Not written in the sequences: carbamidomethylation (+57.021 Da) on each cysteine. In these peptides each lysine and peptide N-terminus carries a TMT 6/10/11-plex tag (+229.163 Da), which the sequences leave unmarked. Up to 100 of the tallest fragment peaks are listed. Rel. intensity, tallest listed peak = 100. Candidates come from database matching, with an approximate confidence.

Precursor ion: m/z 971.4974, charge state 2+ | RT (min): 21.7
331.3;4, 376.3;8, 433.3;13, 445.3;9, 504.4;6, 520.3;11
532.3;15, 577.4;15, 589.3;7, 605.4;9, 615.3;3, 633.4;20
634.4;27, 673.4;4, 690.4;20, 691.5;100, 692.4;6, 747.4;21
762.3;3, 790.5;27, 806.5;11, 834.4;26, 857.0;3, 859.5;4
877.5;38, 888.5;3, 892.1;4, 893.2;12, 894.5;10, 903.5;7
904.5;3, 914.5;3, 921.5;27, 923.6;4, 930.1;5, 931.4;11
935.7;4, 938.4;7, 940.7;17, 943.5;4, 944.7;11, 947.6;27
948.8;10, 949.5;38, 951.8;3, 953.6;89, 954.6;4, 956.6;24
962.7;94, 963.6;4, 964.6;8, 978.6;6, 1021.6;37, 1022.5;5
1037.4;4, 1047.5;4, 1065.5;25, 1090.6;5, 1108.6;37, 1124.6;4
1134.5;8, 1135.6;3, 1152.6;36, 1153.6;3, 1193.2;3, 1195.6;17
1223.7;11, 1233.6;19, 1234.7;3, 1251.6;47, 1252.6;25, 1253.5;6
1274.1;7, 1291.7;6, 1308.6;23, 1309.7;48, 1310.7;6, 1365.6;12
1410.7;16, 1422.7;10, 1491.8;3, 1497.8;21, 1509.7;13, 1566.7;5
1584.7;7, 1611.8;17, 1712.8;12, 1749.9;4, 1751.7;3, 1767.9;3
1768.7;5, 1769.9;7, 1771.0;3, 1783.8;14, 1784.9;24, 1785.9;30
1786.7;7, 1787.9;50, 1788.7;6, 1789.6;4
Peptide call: TNSTGGSSGSSVGGGSGK, very strong
Mods: only the fixed ones
Calculated monoisotopic mass: 1940.9805 Da
Precursor error: -0.1 ppm
Explained intensity: 68%
Backbone bonds with an ion: 17 of 17
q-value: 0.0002
Organism: Homo sapiens
Stretches of unproven order: none
Peak assignments:
- 331.3: b1
- 376.3: y1
- 433.3: y2
- 445.3: b2
- 504.4: a3
- 520.3: y3
- 532.3: b3
- 577.4: y4
- 589.3: y12-H2O(2+)
- 605.4: a4
- 615.3: b4-H2O
- 633.4: b4
- 634.4: y5
- 690.4: b5
- 691.5: y6
- 692.4: y6 isotope
- 747.4: b6
- 790.5: y7
- 806.5: a7 or y17(2+)
- 834.4: b7
- 859.5: y8-H2O
- 877.5: y8
- 903.5: b8-H2O
- 921.5: b8
- 947.6: y9-NH3
- 948.8: y9-NH3 isotope
- 962.7: precursor-H2O(2+)
- 964.6: y9
- 978.6: b9
- 1021.6: y10
- 1022.5: y10 isotope
- 1047.5: b10-H2O
- 1065.5: b10
- 1090.6: y11-H2O
- 1108.6: y11
- 1124.6: a11
- 1134.5: b11-H2O
- 1152.6: b11
- 1153.6: b11 isotope
- 1195.6: y12
- 1233.6: b12-H2O
- 1251.6: b12
- 1252.6: y13
- 1253.5: y13 isotope
- 1308.6: b13
- 1309.7: y14
- 1310.7: y14 isotope
- 1365.6: b14
- 1410.7: y15
- 1422.7: b15
- 1491.8: b16-H2O
- 1497.8: y16
- 1509.7: b16
- 1566.7: b17
- 1611.8: y17

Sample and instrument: The sample was obtained from Homo sapiens. The proteins were cleaved with trypsin. Acquired on Orbitrap Fusion Lumos with CID. Fragment m/z values are accurate only to about 0.5.